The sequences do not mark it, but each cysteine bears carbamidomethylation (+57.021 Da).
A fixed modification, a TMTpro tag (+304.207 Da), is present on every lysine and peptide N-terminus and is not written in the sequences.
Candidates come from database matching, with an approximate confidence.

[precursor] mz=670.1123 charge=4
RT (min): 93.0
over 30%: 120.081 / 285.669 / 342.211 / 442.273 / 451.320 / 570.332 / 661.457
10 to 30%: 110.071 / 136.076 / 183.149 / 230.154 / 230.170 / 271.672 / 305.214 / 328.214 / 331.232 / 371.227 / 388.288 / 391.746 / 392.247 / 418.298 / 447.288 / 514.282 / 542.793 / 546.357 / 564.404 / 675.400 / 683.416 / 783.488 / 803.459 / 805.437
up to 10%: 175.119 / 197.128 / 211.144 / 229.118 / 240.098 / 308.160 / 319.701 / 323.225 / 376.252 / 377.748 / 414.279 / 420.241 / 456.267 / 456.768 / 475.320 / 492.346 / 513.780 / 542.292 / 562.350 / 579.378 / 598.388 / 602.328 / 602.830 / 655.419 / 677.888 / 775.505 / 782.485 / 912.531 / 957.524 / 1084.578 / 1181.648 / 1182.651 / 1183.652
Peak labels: 451.32 y1, 305.21 tag ion, 110.07 imm. H, 136.08 imm. Y, 542.79 y6-NH3(2+), 805.44 b5, 418.30 b1, 542.29 y6-H2O(2+), 579.38 y2, 562.35 y2-NH3, 475.32 b2
Ranked matches:
- LGQSDPAPLQHQMDIYQK (probable)
Modifications: only the fixed ones; Error: +0.4 ppm; Bonds covered: 5 of 17; Source protein: Transketolase (TKT, P29401); Observed mass: 2676.420 Da; Order taken from the database: Q3-D5, P6-Y16
Looks chimeric with: HQLVEDGFNPLK [z=3] - 564.40 y2, 570.33 b2, 661.46 y3, 683.42 b3, 775.51 y4, 782.49 b4

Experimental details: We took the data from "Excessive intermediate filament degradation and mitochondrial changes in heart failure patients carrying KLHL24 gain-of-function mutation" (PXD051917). The sample is from Homo sapiens. Protein cleavage by trypsin. Which instrument and fragmentation? Orbitrap Exploris 480 and HCD.